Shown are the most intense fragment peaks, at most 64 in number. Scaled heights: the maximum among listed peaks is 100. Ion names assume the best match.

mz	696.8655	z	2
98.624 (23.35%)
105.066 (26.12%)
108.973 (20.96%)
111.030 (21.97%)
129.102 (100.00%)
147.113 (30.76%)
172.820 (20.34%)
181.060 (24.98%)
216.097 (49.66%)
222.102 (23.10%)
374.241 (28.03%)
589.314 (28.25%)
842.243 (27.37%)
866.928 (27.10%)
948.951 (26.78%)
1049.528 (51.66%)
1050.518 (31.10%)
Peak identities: y1 +K at 147.113 | y3 +NI at 374.241 | y10 at 1049.528 | y11++ +K at 589.314 | b2 +SQ at 216.097 | y1-H2O at 129.102
Interpretation: SQKGQNAASFNIK, probability 0.90
Elemental formula: C59H97N19O20; Monoisotopic mass: 1391.7157 Da; Intensity explained: 51%; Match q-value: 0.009; Measured neutral mass: 1391.716 Da

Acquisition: Organisms in this study: Leishmania tarentolae and Trypanosoma cruzi cruzi. The protease here was trypsin. Acquisition was done on Q Exactive.